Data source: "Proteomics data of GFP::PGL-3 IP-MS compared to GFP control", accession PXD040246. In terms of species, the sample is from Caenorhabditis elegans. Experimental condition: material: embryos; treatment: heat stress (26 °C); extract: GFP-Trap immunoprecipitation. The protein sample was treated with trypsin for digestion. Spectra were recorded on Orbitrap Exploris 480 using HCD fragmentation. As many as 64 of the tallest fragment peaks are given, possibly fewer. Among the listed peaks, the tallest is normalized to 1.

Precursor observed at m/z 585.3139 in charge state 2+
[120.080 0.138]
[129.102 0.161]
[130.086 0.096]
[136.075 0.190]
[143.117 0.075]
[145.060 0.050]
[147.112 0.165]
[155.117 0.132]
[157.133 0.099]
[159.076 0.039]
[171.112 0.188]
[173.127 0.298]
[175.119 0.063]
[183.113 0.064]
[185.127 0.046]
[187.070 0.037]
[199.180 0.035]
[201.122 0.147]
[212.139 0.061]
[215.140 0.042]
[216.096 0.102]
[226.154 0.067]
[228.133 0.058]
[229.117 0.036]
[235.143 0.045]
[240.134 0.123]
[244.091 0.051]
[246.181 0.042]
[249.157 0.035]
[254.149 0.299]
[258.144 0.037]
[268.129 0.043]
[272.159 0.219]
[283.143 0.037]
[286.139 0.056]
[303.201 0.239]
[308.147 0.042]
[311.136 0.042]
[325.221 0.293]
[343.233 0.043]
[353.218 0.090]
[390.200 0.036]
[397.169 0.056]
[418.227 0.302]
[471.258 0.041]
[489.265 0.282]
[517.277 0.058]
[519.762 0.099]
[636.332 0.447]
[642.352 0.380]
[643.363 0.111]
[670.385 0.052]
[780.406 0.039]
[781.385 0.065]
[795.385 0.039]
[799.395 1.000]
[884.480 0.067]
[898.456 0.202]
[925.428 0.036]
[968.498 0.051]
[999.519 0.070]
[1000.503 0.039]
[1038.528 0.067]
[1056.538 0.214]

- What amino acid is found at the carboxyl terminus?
  K, that is, lysine.

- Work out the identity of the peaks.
  147.112 = y1 +K | 246.181 = y2 +V | 303.201 = y3 +G | 418.227 = y4 +N(deam) | 489.265 = y5 +A | 636.332 = y6 +F | 799.395 = y7 +Y | 898.456 = y8 +V | 999.519 = y9 +T | 1056.538 = y10 +G | 171.112 = b2 +LG | 272.159 = b3 +T | 129.102 = y1-H2O | 130.086 = y1-NH3 | 1038.528 = y10-H2O | 519.762 = y10-H2O²⁺ | 254.149 = b3-H2O | 353.218 = b4-H2O | 143.117 = a2 | 159.076 = int(GT) | 173.127 = int(TV-CO) | 183.113 = int(TV-H2O) | 187.070 = int(AN(deam)) | 201.122 = int(TV) | 240.134 = int(GTV-H2O) | 244.091 = int(AN(deam)G) | 258.144 = int(GTV) | 283.143 = int(YF-CO) | 311.136 = int(YF) | 120.080 = imm F | 136.075 = imm Y

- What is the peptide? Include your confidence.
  {"LGTVYFAN(deam)GVK": "99%"}

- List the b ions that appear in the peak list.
  b2 and b3.

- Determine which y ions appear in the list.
  y1, y2, y3, y4, y5, y6, y7, y8, y9 and y10.

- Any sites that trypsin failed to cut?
  No missed sites.

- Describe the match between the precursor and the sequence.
  The mass error is +0.4 ppm, as the calculated m/z is 585.3137.